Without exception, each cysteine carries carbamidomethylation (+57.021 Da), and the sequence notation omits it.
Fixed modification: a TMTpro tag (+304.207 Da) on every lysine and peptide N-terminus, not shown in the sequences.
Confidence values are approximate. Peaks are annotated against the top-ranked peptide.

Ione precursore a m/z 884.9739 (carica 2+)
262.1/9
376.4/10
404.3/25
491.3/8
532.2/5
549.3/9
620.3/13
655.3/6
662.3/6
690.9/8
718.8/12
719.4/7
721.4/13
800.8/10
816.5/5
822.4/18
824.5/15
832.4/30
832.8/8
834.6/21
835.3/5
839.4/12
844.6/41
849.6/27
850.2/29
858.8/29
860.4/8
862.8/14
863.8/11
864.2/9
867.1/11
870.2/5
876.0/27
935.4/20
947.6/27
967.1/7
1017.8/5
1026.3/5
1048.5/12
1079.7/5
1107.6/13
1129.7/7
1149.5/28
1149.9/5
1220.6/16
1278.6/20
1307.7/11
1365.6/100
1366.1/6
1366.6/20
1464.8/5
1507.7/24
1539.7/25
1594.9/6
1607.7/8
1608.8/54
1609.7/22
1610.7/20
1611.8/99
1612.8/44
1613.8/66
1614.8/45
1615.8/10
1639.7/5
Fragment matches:
262.1	y2+ +SR
549.3	y5+ +SAE
662.3	y6+ +L
822.4	y7+ +C
935.4	y8+ +L
1048.5	y9+ +L
1149.5	y10+ +T
1278.6	y11+ +E
1365.6	y12+ +S
404.3	b1+ +V
491.3	b2+ +S
620.3	b3+ +E
721.4	b4+ +T
834.6	b5+ +L
947.6	b6+ +L
1107.6	b7+ +C
1220.6	b8+ +L
1307.7	b9+ +S
1507.7	b11+ +AE
1594.9	b12+ +S
532.2	y5-NH3+
816.5	b5-H2O+
376.4	a1+
1079.7	a7+
876.0	p-H2O++
Putative IDs:
1) VSETLLCLSAESR, firm
Modified residues: only the fixed ones; Elemental formula: C68[13C]7H130N18[15N]2O26S; Share of listed intensity explained: 37%; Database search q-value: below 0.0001; Order taken from the database: A10-E11

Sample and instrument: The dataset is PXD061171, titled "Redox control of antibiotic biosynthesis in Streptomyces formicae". The biological source of the sample is Streptomyces formicae. Sample details: material: whole-cell biomass; medium: SFM agar; time: 5 days growth. The protein sample was treated with trypsin for digestion. Spectra from Orbitrap Eclipse, fragmentation method CID. MS2 resolution: low (0.5 m/z tolerance).